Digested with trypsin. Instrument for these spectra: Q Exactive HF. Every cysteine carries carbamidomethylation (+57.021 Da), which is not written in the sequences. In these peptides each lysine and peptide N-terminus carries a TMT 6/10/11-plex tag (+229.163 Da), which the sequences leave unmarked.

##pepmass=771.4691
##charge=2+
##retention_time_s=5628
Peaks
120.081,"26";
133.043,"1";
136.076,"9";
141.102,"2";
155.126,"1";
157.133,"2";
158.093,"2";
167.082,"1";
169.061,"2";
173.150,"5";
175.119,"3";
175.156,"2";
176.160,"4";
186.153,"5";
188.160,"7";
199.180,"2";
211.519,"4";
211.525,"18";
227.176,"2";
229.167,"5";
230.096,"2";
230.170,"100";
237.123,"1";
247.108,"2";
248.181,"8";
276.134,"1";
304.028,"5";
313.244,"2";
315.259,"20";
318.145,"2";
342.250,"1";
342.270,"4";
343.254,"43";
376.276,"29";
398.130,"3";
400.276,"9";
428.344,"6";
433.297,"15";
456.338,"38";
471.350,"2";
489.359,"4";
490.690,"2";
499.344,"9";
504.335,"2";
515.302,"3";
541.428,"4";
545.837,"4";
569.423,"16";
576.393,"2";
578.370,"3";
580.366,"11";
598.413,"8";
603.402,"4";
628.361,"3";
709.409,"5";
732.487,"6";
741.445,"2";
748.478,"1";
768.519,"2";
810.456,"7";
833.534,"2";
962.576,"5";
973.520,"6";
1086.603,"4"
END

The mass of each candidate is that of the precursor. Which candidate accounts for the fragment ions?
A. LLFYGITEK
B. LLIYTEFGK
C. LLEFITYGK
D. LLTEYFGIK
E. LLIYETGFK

Select B (LLIYTEFGK).

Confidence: very high, 99%
What each peak is: 120.081 = immonium F, 136.076 = immonium Y, 199.180 = internal LI-28, 227.176 = internal LI, 230.170 = whole tag, 315.259 = a(1), 343.254 = b(1), 376.276 = y(1), 428.344 = a(2), 433.297 = y(2), 456.338 = b(2), 541.428 = a(3), 569.423 = b(3), 580.366 = y(3), 709.409 = y(4), 732.487 = b(4), 810.456 = y(5), 833.534 = b(5), 962.576 = b(6), 973.520 = y(6), 1086.603 = y(7)